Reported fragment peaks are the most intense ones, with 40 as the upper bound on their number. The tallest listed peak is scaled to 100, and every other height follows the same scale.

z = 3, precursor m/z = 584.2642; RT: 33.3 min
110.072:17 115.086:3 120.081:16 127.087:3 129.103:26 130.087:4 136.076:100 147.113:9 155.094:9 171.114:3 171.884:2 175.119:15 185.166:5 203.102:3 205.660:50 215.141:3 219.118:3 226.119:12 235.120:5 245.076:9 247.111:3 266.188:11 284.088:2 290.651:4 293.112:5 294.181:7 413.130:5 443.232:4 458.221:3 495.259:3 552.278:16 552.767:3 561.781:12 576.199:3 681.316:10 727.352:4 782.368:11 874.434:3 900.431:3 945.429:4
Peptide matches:
  EGDEYVIYTEGSNFK, probability 99%
Chemical formula: C78H111N17O29; Theoretical neutral mass: 1749.7734 Da; Precursor error: -1.5 ppm; Share of listed intensity explained: 56%; Bonds covered: 7 of 14; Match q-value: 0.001; From protein: DNA-directed RNA polymerase subunit Rpo1C (rpo1C, Q8U0M5); Location: 239-253; Measured neutral mass: 1749.771 Da; Order not shown by the fragments: E1-I7, S12-N13
Assigned peaks:
136.076,immonium Y
129.103,y1-18
120.081,immonium F
552.278,y5
782.368,y7
681.316,y6
245.076,int(DE)
147.113,y1
294.181,y2
413.130,b4-18
293.112,int(EY)
130.087,y1-17
945.429,y8
495.259,y4
576.199,b5-18
284.088,b3-18

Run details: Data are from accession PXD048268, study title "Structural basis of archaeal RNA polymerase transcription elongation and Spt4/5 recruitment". The sample was sourced from Pyrococcus furiosus. His-tag pulldown on MagneHis beads from lysed cells, acetone precipitation, SDS-PAGE with 23 gel slices, in-gel trypsin digestion, C18 nanoLC, Q Exactive HF DDA Top30; Mascot-merged results per lane. Sample conditions: material: His-tag affinity eluate from cell lysate; genotype: His-tagged rpoD (RNA polymerase subunit D); treatment: pulldown bait: His-tagged RNA polymerase; time: 12 hours growth; medium: half-strength SME with yeast extract, peptone, pyruvate; setting: 95 °C, anaerobic. Digestion of the proteins employed trypsin. The instrument in this experiment was Q Exactive HF.